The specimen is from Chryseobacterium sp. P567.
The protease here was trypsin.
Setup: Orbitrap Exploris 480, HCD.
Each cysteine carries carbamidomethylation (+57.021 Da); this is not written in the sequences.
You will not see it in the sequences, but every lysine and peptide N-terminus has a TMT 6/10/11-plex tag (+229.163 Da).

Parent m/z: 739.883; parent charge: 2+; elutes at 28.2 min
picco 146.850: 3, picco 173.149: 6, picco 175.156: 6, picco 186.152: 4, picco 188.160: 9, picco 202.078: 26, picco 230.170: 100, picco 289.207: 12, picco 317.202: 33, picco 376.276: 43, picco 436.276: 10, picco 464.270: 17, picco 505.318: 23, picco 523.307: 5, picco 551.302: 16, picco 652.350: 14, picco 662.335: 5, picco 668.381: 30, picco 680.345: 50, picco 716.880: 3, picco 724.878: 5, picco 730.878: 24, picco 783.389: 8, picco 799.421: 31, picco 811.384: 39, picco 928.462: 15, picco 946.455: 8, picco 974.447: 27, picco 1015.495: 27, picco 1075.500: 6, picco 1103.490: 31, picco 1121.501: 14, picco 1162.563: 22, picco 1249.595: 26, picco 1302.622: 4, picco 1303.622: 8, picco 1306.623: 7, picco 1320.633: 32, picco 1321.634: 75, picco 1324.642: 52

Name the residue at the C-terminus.
Residue: lysine (K).

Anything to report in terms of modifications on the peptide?
No, none.

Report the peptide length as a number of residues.
8 residues in total.

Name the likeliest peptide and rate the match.
SFSEMYEK, probability 99%

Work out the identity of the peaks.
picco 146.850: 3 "none", picco 173.149: 6 "none", picco 175.156: 6 "none", picco 186.152: 4 "none", picco 188.160: 9 "none", picco 202.078: 26 "none", picco 230.170: 100 "whole tag", picco 289.207: 12 "a1", picco 317.202: 33 "b1", picco 376.276: 43 "y1", picco 436.276: 10 "a2", picco 464.270: 17 "b2", picco 505.318: 23 "y2", picco 523.307: 5 "a3", picco 551.302: 16 "b3", picco 652.350: 14 "a4", picco 662.335: 5 "b4-H2O", picco 668.381: 30 "y3", picco 680.345: 50 "b4", picco 716.880: 3 "none", picco 724.878: 5 "none", picco 730.878: 24 "precursor-H2O++", picco 783.389: 8 "a5", picco 799.421: 31 "y4", picco 811.384: 39 "b5", picco 928.462: 15 "y5", picco 946.455: 8 "a6", picco 974.447: 27 "b6", picco 1015.495: 27 "y6", picco 1075.500: 6 "a7", picco 1103.490: 31 "b7", picco 1121.501: 14 "none", picco 1162.563: 22 "y7", picco 1249.595: 26 "none", picco 1302.622: 4 "none", picco 1303.622: 8 "none", picco 1306.623: 7 "none", picco 1320.633: 32 "none", picco 1321.634: 75 "none", picco 1324.642: 52 "none"